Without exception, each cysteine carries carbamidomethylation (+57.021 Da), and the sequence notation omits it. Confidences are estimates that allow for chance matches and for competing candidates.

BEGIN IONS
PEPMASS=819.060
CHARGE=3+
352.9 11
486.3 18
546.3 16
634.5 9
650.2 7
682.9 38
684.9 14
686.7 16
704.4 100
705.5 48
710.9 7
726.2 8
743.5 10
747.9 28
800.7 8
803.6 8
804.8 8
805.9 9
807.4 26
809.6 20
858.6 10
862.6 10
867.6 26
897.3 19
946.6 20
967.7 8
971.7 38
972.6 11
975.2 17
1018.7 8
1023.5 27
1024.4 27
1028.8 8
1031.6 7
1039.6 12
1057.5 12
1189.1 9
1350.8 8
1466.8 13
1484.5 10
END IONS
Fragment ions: 704.4 y(6), 352.9 y(6)²⁺, 803.6 y(7) +V, 971.7 y(9) +PA, 486.3 y(9)²⁺, 862.6 y(16)²⁺, 946.6 y(18)²⁺ +PA, 975.2 y(19)²⁺ +G, 1023.5 y(20)²⁺ +P, 682.9 y(20)³⁺, 1484.5 b(14), 650.2 y(20)-H3PO4³⁺, 634.5 b(7)-H3PO4, 867.6 b(17)-H2O²⁺, 705.5 y(6) isotope, 972.6 y(9) isotope
Proposed peptide: EVT[Phospho]PGPAAS[Phospho]GVQETPAVPPHLLK
Certainty: 0.70
Lower-ranked matches: EVT[Phospho]PGPAASGVQET[Phospho]PAVPPHLLK (confidence 0.20)
Observed mass: 2454.158 Da

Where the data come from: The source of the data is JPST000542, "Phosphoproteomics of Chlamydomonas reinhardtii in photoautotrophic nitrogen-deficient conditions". The sample: organism: Chlamydomonas reinhardtii; material: cells; genotype: wild type; medium: photoautotrophic, nitrogen-deficient, air with 5% CO2. Cleavage enzyme: trypsin. Acquisition instrument: LTQ Orbitrap. Fragment tolerance: 0.5 m/z.